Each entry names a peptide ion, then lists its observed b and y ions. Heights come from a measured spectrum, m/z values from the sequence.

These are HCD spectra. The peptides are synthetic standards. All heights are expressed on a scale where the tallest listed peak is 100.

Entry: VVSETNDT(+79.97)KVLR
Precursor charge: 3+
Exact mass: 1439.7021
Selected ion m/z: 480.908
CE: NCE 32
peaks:
175.119 40 [y1]; 199.144 38 [b2]; 288.203 28 [y2]; 387.271 25 [y3]; 463.229 13 [y7++]
513.753 49 [y8++]; 515.366 19 [y4]; 578.274 9 [y9++]; 621.790 100 [y10++]; 671.324 22 [y11++]
811.407 7 [y6]; 925.450 10 [y7]; 1026.498 12 [y8]

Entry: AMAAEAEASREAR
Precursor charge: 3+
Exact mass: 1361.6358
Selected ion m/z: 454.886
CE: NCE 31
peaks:
175.119 3 [y1]; 203.085 11 [b2]; 246.156 9 [y2]; 274.122 3 [b3]; 345.188 3 [y6++]
445.228 11 [y8++]; 509.749 12 [y9++]; 545.268 30 [y10++]; 580.786 100 [y11++]; 646.307 6 [y12++]

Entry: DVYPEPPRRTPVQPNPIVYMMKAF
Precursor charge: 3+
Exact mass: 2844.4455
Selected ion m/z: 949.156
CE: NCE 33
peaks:
166.086 12 [y1]; 183.113 2 [y3++]; 215.103 17 [b2]; 237.123 10 [y2]; 365.218 49 [y3]
378.166 9 [b3]; 496.259 9 [y4]; 627.299 2 [y5]; 704.373 2 [b12++]; 768.402 11 [b13++]
769.399 2 [y13++]; 790.363 2 [y6]; 873.950 78 [b15++]; 979.018 53 [b17++]; 1028.552 100 [b18++]
1110.084 86 [b19++]; 1110.569 90 [b9]; 1121.603 3 [y19++]; 1175.604 71 [b20++]; 1234.651 3 [y21++]
1241.125 59 [b21++]; 1305.172 6 [b22++]

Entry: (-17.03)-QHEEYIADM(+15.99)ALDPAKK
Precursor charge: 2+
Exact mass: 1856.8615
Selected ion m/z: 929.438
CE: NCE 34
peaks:
147.113 4 [y1]; 249.098 57 [b2]; 275.208 16 [y2]; 346.245 4 [y3]; 378.141 53 [b3]
443.298 100 [y4]; 507.183 98 [b4]; 558.325 9 [y5]; 670.247 66 [b5]; 671.409 3 [y6]
742.446 4 [y7]; 783.331 15 [b6]; 854.368 6 [b7]; 889.481 5 [y8]; 969.395 8 [b8]
1004.508 5 [y9]; 1075.545 14 [y10]; 1116.430 2 [b9]; 1187.467 2 [b10]; 1415.578 3 [b12]
1480.735 1 [y13]

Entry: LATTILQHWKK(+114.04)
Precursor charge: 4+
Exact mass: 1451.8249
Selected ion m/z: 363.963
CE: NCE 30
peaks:
185.128 68 [b2]; 261.156 7 [y1]; 286.176 22 [b3]; 356.698 54 [y4++]; 387.224 12 [b4]
389.251 66 [y2]; 420.727 9 [y5++]; 477.269 67 [y6++]; 533.811 25 [y7++]; 575.330 91 [y3]
584.335 18 [y8++]; 712.389 100 [y4]; 840.448 25 [y5]; 953.532 20 [y6]

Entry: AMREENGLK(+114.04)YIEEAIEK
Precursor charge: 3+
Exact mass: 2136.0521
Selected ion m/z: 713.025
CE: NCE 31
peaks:
147.113 18 [y1]; 276.155 18 [y2]; 359.186 4 [b3]; 389.239 12 [y3]; 394.671 3 [b7++]
451.213 2 [b8++]; 460.277 16 [y4]; 488.229 2 [b4]; 497.758 2 [y8++]; 572.282 29 [b9++]
589.319 17 [y5]; 617.271 11 [b5]; 618.827 34 [y9++]; 653.814 13 [b10++]; 703.880 7 [y11++]
710.356 4 [b11++]; 718.362 57 [y6]; 731.314 19 [b6]; 774.877 3 [b12++]; 788.336 45 [b7]
831.446 63 [y7]; 874.917 7 [b14++]; 901.420 97 [b8]; 931.459 4 [b15++]; 967.995 3 [y15++]
994.509 100 [y8]; 1143.557 13 [b9]; 1236.647 17 [y9]

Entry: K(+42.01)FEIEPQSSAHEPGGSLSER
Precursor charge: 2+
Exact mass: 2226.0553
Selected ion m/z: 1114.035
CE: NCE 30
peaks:
175.119 9 [y1]; 304.162 1 [y2]; 318.181 29 [b2]; 391.194 5 [y3]; 447.224 41 [b3]
504.278 2 [y4]; 560.308 14 [b4]; 580.285 2 [b10++]; 591.310 1 [y5]; 648.331 2 [y6]
689.350 13 [b5]; 705.353 3 [y7]; 769.863 38 [y15++]; 802.405 100 [y8]; 834.385 6 [y16++]
890.927 5 [y17++]; 914.462 2 [b7]; 931.448 17 [y9]; 955.448 5 [y18++]; 1028.982 1 [y19++]
1068.507 18 [y10]; 1139.544 9 [y11]; 1159.563 1 [b10]; 1226.576 7 [y12]; 1296.622 8 [b11]
1313.608 8 [y13]; 1425.664 16 [b12]; 1441.667 2 [y14]; 1522.717 2 [b13]; 1538.719 47 [y15]
1667.762 8 [y16]; 1780.846 1 [y17]

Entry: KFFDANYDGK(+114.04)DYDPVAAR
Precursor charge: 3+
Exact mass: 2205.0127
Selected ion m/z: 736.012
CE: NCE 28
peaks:
175.119 6 [y1]; 246.156 4 [y2]; 257.161 7 [y5++]; 276.171 5 [b2]; 317.193 10 [y3]
416.262 4 [y4]; 423.239 4 [b3]; 513.314 100 [y5]; 538.266 9 [b4]; 574.788 6 [y9++]
603.299 7 [y10++]; 609.303 5 [b5]; 628.341 27 [y6]; 650.801 3 [b10++]; 660.813 3 [y11++]
708.315 6 [b11++]; 723.346 6 [b6]; 742.344 3 [y12++]; 789.847 2 [b12++]; 791.405 28 [y7]
799.366 2 [y13++]; 834.884 4 [y14++]; 847.360 9 [b13++]; 886.409 7 [b7]; 892.398 3 [y15++]
906.432 47 [y8]; 965.932 6 [y16++]; 1001.436 15 [b8]; 1039.466 4 [y17++]; 1058.458 6 [b9]
1148.569 2 [y9]; 1205.591 6 [y10]; 1320.618 4 [y11]; 1483.681 1 [y12]

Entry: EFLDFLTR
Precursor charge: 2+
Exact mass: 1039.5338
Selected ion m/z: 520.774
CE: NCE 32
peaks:
175.119 10 [y1]; 276.167 24 [y2]; 277.118 14 [b2]; 382.719 1 [y6++]; 389.251 31 [y3]
536.319 65 [y4]; 651.346 100 [y5]; 764.430 56 [y6]; 911.499 3 [y7]